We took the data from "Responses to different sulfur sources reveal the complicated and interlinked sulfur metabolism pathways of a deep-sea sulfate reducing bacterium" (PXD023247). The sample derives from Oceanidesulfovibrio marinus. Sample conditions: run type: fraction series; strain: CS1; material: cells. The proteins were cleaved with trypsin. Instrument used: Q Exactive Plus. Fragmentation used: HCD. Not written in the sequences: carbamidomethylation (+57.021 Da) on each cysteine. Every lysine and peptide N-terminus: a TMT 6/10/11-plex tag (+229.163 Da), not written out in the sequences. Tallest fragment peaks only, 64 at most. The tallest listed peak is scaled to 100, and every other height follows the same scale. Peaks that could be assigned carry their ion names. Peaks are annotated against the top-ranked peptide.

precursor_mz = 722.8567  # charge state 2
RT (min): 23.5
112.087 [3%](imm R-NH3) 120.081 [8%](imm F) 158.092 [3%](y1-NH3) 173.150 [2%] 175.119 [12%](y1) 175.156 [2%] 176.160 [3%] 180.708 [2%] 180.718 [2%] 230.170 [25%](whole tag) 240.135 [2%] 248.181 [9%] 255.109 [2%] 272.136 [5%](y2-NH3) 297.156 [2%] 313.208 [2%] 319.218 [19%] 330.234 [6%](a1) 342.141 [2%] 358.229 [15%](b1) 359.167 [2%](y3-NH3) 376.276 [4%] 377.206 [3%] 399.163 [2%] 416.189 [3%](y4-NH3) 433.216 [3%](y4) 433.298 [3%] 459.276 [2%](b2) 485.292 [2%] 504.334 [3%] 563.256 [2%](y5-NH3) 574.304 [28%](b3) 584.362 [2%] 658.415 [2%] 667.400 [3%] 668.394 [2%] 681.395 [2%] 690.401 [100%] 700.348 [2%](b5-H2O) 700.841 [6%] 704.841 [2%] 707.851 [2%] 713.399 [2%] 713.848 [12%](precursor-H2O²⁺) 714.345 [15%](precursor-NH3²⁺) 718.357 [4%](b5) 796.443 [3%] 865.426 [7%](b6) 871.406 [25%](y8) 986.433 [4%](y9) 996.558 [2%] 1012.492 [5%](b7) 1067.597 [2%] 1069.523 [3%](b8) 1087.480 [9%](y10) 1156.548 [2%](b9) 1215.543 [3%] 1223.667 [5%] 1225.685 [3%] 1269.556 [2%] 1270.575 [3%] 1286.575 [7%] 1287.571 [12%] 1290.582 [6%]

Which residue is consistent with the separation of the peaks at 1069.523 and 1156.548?
Between the peaks lies a gap of 87.025, matching serine (S), for which the residue mass is 87.032.

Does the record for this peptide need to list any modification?
None.

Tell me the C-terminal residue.
R = arginine.

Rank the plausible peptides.
1. QTDGSFFGSNR, very strong
Likely also present: M(ox)ATVEYAGK/2 at m/z 722.40, with y1 376.276, y2 433.298, y3 504.334, y4 667.400, y5 796.443, y7 996.558, y8 1067.597